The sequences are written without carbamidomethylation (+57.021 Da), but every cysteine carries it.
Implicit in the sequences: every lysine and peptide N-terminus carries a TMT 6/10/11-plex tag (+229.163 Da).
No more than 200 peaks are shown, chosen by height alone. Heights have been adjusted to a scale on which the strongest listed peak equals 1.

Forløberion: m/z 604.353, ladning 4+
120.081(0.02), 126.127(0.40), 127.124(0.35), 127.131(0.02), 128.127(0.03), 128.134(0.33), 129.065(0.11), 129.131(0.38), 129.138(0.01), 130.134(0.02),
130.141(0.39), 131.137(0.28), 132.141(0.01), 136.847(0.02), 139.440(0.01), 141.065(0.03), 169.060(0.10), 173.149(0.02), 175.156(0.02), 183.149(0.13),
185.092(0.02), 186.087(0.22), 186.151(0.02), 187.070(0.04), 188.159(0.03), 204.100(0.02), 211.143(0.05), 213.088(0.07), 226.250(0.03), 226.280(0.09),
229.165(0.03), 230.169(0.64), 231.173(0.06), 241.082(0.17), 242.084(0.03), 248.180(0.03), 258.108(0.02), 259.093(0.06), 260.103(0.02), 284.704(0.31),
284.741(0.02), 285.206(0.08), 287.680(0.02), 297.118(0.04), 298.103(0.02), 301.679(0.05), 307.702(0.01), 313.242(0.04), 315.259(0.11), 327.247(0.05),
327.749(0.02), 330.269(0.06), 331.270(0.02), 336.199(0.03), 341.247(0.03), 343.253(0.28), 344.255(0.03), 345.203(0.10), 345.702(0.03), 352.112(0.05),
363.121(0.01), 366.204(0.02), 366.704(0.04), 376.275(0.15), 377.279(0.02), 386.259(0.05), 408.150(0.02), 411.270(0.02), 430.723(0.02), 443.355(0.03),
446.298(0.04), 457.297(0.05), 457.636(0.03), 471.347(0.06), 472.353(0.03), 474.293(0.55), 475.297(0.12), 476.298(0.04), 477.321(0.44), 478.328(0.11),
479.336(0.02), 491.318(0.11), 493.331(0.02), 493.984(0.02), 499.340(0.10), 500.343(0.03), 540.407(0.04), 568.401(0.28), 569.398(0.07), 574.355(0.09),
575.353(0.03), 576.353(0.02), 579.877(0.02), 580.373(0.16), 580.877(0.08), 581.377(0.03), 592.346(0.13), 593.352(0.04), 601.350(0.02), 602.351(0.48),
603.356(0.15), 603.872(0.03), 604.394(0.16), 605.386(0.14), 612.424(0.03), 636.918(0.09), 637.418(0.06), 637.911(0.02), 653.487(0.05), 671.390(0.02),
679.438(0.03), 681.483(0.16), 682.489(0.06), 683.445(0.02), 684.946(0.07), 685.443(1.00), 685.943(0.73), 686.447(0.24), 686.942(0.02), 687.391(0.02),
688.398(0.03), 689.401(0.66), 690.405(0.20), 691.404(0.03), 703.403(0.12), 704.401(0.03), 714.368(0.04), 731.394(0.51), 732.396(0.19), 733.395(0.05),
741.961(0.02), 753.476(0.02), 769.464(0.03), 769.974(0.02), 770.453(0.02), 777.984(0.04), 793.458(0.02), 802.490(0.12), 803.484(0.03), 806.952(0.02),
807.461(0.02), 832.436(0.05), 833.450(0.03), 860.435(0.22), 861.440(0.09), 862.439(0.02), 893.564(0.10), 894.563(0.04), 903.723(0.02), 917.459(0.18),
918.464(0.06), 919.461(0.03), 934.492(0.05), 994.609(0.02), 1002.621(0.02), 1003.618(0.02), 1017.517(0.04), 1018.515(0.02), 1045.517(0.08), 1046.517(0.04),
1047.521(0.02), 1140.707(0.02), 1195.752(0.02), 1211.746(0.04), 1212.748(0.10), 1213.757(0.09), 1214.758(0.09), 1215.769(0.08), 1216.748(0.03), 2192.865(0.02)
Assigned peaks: y1 (376.275), y2 (477.321), y3 (592.346), y4 (689.401), y4++ (345.203), y5 (802.490), y6++ (580.373), y7++ (636.918), y8++ (685.443), y8+++ (457.297), y10++ (777.984), b1 (343.253), b2 (474.293), b3 (602.351), b4 (731.394), b5 (860.435), b6 (917.459), b7 (1045.517), b10++ (806.952), y4-H2O (671.390), y4-H2O++ (336.199), y10-NH3++ (769.464), b4-NH3 (714.368), a1 (315.259), a2 (446.298), a3 (574.355), a4 (703.403), a5 (832.436), a7 (1017.517), EG-H2O internal (169.060), PL-CO internal (183.149), PD-CO internal (185.092), GQ internal (186.087), EG internal (187.070), PL internal (211.143), PD internal (213.088), EE-H2O internal (241.082), QE internal (258.108), EE internal (259.093), MQ internal (260.103), LK-CO internal (443.355), LK internal (471.347), PLK internal (568.401), PLKL internal (681.483), PLKLPD internal (893.564), cleaved tag (230.169), reporter ion (126.127), reporter ion (127.124), reporter ion (127.131), reporter ion (128.127), reporter ion (128.134), reporter ion (129.131), reporter ion (129.138), reporter ion (130.134), reporter ion (130.141), reporter ion (131.137), reporter ion M+1 (132.141), cleaved tag M+1 (231.173), EE-H2O internal M+1 (242.084), b1 M+1 (344.255), y4++ M+1 (345.702), y1 M+1 (377.279), y8+++ M+1 (457.636), LK internal M+1 (472.353), b2 M+1 (475.297), b2 M+2 (476.298), y2 M+1 (478.328), y2 M+2 (479.336), PLK internal M+1 (569.398), a3 M+1 (575.353), a3 M+2 (576.353), y6++ M+1 (580.877), y6++ M+2 (581.377), y3 M+1 (593.352), b3 M+1 (603.356), y7++ M+1 (637.418), PLKL internal M+1 (682.489), y8++ M+1 (685.943), y8++ M+2 (686.447), y8++ M+3 (686.942), y4 M+1 (690.405), y4 M+2 (691.404), a4 M+1 (704.401), b4 M+1 (732.396), b4 M+2 (733.395), b5 M+1 (861.440), b5 M+2 (862.439), PLKLPD internal M+1 (894.563), b6 M+1 (918.464), b6 M+2 (919.461), a7 M+1 (1018.515), b7 M+1 (1046.517), b7 M+2 (1047.521)
Proposed sequence: IMQEEGQPLKLPDTK - confident
Mods: only the fixed ones; Share of listed intensity explained: 80%; Cleavages seen: 14 of 14; Protein: PAT complex subunit CCDC47 (CCDC47, Q96A33)

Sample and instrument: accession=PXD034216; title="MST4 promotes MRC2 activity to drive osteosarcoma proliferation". The sample was prepared from Homo sapiens. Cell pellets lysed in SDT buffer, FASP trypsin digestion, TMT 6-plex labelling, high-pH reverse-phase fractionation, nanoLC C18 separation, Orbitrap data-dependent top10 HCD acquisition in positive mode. Experimental condition: strain: SaOS-2; material: osteosarcoma cells; tmt mix: MST4 overexpression and empty vector control, three replicates each. Digestion enzyme: trypsin. Instrument: Orbitrap Fusion, HCD.